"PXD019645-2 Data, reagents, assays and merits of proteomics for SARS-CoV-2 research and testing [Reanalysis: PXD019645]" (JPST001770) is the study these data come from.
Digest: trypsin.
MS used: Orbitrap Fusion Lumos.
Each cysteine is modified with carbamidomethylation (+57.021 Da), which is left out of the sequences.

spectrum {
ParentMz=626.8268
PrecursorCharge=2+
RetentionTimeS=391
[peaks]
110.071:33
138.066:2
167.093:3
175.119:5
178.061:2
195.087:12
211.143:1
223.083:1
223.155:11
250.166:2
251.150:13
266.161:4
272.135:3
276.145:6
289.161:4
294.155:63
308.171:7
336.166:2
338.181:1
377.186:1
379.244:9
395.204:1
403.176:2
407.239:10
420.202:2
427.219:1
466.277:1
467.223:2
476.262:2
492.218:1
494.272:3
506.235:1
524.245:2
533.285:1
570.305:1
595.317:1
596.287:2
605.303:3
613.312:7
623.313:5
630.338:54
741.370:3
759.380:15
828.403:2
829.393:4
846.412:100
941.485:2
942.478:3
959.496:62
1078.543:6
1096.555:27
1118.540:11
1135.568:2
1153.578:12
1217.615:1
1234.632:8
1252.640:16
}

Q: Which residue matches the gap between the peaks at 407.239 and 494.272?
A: Gap: 87.033 | Match: serine (S) | Residue mass: 87.032

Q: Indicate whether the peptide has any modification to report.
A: Negative.

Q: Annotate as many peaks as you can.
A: 175.119 (y1 +R), 289.161 (y2 +N), 420.202 (y3 +M), 533.285 (y4 +L), 630.338 (y5 +P), 759.380 (y6 +E), 846.412 (y7 +S), 959.496 (y8 +L), 1096.555 (y9 +H), 1153.578 (y10 +G), 294.155 (b3 +VGH), 407.239 (b4 +L), 494.272 (b5 +S), 623.313 (b6 +E), 272.135 (y2-NH3), 403.176 (y3-NH3), 613.312 (y5-NH3), 741.370 (y6-H2O), 828.403 (y7-H2O), 829.393 (y7-NH3), 941.485 (y8-H2O), 942.478 (y8-NH3), 1135.568 (y10-H2O), 276.145 (b3-H2O), 476.262 (b5-H2O), 605.303 (b6-H2O), 266.161 (a3), 379.244 (a4), 466.277 (a5), 595.317 (a6), 1252.640 (parent), 167.093 (internal GH-CO), 195.087 (internal GH), 211.143 (internal PL), 223.155 (internal HL-CO), 251.150 (internal HL), 308.171 (internal GHL), 338.181 (internal HLS), 395.204 (internal GHLS), 427.219 (internal LSEP), 467.223 (internal HLSE), 110.071 (imm(H))

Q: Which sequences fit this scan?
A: {"VGHLSEPLMNR": "99%"}

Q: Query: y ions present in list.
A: y1, y2, y3, y4, y5, y6, y7, y8, y9 and y10.

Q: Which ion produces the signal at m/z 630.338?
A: At m/z 630.338: y5, corresponding to the last 5 residues (PLMNR), charge 1+.

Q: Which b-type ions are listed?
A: b3, b4, b5 and b6.